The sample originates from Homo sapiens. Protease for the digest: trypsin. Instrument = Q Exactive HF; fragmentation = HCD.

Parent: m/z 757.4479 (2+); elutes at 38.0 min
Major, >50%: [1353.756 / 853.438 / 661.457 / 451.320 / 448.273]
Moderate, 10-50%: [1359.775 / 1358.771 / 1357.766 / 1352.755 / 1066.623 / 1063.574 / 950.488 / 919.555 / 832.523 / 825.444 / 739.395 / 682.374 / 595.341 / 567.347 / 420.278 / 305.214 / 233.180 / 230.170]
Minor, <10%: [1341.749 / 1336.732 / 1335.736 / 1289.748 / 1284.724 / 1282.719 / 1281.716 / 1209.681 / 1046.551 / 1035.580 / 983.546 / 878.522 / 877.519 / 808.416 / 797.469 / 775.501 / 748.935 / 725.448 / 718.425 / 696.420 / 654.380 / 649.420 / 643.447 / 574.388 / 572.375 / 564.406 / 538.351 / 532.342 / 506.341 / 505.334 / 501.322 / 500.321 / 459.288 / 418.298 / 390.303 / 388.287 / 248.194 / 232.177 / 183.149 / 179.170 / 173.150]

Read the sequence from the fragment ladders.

At charge 2+, a precursor m/z of 757.4479 gives a neutral mass of 1512.881 Da.

y ions in order from the C-terminus, measured from water plus a proton (19.018):
y1 451.320: +432.302 = K(+304.21)
y2 564.406: +113.086 = L/I
y3 661.457: +97.051 = P
y4 775.501: +114.044 = N
y5 832.523: +57.022 = G
y6 919.555: +87.032 = S
y7 1066.623: +147.068 = F
Delta mass, final y ion to intact peptide (MH+): 447.27 = E(+14.02) with the terminal +304.21

The b series is read from the N-terminus and starts from a proton (1.007):
b1 448.273: +447.266 = E(+14.02) with the terminal +304.21
b2 595.341: +147.068 = F
b3 682.374: +87.033 = S
b4 739.395: +57.021 = G
b5 853.438: +114.043 = N
b6 950.488: +97.050 = P
b7 1063.574: +113.086 = L/I
Last b -> MH+ - H2O (whole peptide): 432.30 = K(+304.21)

Peptide match [TMTpro]-E[Methyl]FSGNPIK[TMTpro]; calc. mass 1512.880 Da. The steps do not tell L from I, so the letters chosen there are not shown by the ladders.

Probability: 90%
Marked peaks: y1 at 451.320 | y2 at 564.406 | y3 at 661.457 | y4 at 775.501 | y5 at 832.523 | y6 at 919.555 | y7 at 1066.623 | b1 at 448.273 | b2 at 595.341 | b3 at 682.374 | b4 at 739.395 | b5 at 853.438 | b6 at 950.488 | b7 at 1063.574 | y3-H2O at 643.447 | b7-NH3 at 1046.551 | a1 at 420.278 | a2 at 567.347 | a3 at 654.380 | a5 at 825.444 | a7 at 1035.580 | p-NH3²⁺ at 748.935 | cleaved tag at 305.214